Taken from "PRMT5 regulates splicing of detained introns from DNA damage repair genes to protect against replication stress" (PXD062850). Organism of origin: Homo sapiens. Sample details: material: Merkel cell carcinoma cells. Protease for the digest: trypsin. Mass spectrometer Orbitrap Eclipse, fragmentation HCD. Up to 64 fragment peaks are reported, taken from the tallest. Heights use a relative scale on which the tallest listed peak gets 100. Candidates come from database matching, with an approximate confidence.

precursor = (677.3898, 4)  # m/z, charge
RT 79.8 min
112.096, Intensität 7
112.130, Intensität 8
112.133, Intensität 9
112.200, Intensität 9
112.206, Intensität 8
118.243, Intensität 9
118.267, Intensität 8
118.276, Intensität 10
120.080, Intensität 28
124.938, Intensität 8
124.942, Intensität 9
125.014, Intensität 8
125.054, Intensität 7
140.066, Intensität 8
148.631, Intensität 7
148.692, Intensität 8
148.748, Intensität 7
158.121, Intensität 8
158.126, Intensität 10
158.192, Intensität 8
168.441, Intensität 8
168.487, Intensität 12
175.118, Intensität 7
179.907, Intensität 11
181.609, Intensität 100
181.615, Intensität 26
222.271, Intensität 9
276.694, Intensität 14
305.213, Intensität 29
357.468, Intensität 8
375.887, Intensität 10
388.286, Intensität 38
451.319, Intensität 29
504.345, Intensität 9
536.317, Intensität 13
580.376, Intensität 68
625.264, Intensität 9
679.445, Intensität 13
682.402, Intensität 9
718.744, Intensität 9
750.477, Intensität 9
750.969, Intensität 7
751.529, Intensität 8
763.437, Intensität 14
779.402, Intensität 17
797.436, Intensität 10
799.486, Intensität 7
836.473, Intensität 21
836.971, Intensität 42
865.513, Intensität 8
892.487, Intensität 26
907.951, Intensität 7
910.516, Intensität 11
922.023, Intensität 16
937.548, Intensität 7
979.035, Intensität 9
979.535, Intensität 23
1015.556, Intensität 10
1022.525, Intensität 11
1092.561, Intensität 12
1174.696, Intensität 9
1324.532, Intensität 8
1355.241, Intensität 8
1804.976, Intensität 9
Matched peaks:
  175.118 y1
  536.317 y4
  779.402 y6
  892.487 y7
  1092.561 y9
  836.473 y11++
  979.035 y14++
  580.376 b2
  679.445 b3
  750.477 b4
  865.513 b5
  799.486 b9-NH3++
  120.080 Imm-F
  305.213 tag ion
Putative peptide: K(tmtpro)FVADGIFK(tmtpro)AELNEFLTR - very strong, 98%
Molecular formula: C114[13C]14H202N26[15N]4O33 | Theoretical neutral mass: 2705.5402 Da | Precursor mass error: -3.7 ppm | Protein match: Small ribosomal subunit protein uS3 (RPS3, P23396) | Position in protein: 10-27 | Protein's organism: Homo sapiens | Order not fixed by the main ion series: K1-F2, G6-I7, F8-K9, A10-E11, N13-E14, F15-T17